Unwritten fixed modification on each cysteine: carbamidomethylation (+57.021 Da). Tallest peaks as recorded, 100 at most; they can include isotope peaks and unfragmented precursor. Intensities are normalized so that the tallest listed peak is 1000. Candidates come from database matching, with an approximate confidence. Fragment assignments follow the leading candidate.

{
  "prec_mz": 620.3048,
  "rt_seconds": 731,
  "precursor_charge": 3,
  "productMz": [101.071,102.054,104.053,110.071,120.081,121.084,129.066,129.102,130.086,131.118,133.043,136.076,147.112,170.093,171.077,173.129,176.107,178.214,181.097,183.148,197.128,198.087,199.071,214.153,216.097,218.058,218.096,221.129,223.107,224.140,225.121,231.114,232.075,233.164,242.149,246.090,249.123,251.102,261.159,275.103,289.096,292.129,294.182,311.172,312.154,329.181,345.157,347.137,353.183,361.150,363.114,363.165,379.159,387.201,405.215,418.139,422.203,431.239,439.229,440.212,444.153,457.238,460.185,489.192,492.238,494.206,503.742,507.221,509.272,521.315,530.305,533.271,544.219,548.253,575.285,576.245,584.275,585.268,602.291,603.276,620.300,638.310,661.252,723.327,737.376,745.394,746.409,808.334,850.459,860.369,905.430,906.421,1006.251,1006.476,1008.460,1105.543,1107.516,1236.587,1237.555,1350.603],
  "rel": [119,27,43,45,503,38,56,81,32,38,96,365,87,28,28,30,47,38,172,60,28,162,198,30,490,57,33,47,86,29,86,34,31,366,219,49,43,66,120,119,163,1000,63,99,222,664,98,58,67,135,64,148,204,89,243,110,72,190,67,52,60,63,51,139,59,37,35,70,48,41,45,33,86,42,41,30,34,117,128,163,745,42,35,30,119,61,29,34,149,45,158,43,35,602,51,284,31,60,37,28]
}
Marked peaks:
- imm. Q, 101.071
- imm. M, 104.053
- imm. H, 110.071
- imm. F, 120.081
- imm. F M+1, 121.084
- y1-H2O, 129.102
- y1-NH3, 130.086
- imm. C(cam), 133.043
- y1, 147.112
- a2, 233.164
- b2, 261.159
- y2, 294.182
- internal NMV, 345.157
- internal TNM, 347.137
- internal VTC, 361.150
- internal FTN, 363.165
- y3, 431.239
- internal FTNM, 494.206
- y8 2+, 503.742
- b4, 509.272
- y4, 530.305
- p 3+, 620.300
- y6, 745.394
- y7, 905.430
- y8, 1006.476
- y9, 1105.543
- y10, 1236.587
- y11, 1350.603
Shortlist:
- IFFTNMVTCSQVHFK - 99%
Calculated monoisotopic mass: 1857.8906 Da
Mass error: +1.1 ppm
Share of listed intensity explained: 36%
Bond coverage: 11 of 14
Order taken from the database: I1-F2, F3-T4, S10-Q11

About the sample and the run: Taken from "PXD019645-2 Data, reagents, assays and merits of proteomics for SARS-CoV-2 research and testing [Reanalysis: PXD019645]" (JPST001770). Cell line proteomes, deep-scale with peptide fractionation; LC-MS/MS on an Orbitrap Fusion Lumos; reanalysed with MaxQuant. Digestion enzyme: trypsin. For these measurements the instrument was Orbitrap Fusion Lumos.